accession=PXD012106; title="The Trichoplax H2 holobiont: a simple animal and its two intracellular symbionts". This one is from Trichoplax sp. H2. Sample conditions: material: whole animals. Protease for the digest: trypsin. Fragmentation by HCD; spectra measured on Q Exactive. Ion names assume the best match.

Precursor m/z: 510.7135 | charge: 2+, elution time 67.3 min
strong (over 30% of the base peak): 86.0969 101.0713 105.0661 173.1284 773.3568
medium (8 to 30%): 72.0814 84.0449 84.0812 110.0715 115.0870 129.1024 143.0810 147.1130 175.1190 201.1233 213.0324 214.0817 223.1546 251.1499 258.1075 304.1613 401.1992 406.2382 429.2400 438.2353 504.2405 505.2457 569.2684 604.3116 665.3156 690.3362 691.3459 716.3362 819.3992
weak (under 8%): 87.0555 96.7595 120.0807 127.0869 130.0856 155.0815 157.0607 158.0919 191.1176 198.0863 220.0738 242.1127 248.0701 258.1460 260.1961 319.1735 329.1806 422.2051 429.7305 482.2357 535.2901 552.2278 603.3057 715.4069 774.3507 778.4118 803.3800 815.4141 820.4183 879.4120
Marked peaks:
y(1) 175.1190
y(3) 319.1735
y(4) 482.2357
y(5) 569.2684
y(6) 716.3362
y(7) 773.3568
b(2) 248.0701
y(1)-NH3 158.0919
a(2) 220.0738
imm F 120.0807
Best match: SC(+57.02)GFSYSGR (confidence 90%)
Monoisotopic mass: 1019.4131 Da; Intensity explained: 12%; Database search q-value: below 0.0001; Protein match: Eukaryotic translation initiation factor 3 subunit I (TRIADDRAFT_50764, B3S673); Order not shown by the fragments: S1-C2, S7-G8